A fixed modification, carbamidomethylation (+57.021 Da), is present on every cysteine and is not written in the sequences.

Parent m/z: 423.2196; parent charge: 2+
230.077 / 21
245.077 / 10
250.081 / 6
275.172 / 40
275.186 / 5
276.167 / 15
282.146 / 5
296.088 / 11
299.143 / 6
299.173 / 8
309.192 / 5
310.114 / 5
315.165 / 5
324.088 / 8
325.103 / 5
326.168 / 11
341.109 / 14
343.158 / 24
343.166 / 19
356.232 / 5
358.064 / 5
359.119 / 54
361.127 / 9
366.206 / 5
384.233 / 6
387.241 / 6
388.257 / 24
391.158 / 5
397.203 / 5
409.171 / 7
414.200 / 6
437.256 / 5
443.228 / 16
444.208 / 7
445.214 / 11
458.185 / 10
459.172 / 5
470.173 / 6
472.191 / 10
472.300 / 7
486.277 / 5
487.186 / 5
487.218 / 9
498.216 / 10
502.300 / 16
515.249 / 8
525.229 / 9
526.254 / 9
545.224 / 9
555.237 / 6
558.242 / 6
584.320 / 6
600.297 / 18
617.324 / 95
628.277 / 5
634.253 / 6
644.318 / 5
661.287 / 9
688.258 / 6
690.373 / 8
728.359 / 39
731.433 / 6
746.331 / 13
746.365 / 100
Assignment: VEDNIAGK - 99%
Modified residues: none
Formula: C35H60N10O14
Theoretical neutral mass: 844.4290 Da
Share of listed intensity explained: 57%
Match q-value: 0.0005
Protein: Catalase-peroxidase (katG, O31066)
Measured neutral mass: 844.425 Da
Residues whose order the peaks leave open: A6-K8
Labelled peaks:
y7	746.37
y6	617.32
internal-EDN	359.12
y3	275.17
y7-H2O	728.36
y4	388.26
internal-DNI	343.16
internal-DN	230.08
y6-NH3	600.30
y5	502.30
internal-EDN-H2O	341.11
internal-ED	245.08
b4	458.19
internal-NIA	299.17
internal-DNIA	414.20

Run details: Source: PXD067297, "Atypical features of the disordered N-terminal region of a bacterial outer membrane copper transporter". Organism: Caulobacter vibrioides NA1000. Sample details: strain: NA1000; medium: PYE. Digestion: trypsin. The measurements were made on timsTOF Pro.